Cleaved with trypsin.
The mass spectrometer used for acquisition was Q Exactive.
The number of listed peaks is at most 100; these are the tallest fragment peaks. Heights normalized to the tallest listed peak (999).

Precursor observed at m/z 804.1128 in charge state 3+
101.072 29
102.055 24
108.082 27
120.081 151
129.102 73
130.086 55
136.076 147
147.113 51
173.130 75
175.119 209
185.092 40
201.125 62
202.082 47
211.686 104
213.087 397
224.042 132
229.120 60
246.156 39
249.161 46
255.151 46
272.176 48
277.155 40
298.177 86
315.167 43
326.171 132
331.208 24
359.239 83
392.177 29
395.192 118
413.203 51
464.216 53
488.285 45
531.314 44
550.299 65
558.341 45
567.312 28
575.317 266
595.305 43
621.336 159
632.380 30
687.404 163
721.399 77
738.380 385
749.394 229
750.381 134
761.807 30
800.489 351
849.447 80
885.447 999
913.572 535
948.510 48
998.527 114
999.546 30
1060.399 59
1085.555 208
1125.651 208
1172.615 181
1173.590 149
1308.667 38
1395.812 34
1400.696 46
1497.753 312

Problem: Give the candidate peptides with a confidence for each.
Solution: {"KTTTVGVIIPDISSIFYSELAR": "high, 99%"}

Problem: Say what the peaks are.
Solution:
885.447 → y7
913.572 → b9
213.087 → internal-PD
738.380 → y6
800.489 → b8
1497.753 → y13
575.317 → y5
749.394 → y13++
175.119 → y1
1085.555 → y9
1125.651 → b11
687.404 → b7
120.081 → Imm-F
136.076 → Imm-Y
326.171 → internal-IPD
998.527 → y8
359.239 → y3
173.130 → internal-TV-CO
201.125 → internal-TV
229.120 → internal-DI
413.203 → internal-PDIS
1400.696 → y12
488.285 → y4
531.314 → b5
185.092 → internal-PD-CO
246.156 → y2
102.055 → Imm-E

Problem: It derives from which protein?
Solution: Catabolite control protein A (ccpA, P25144), residues 60 to 81.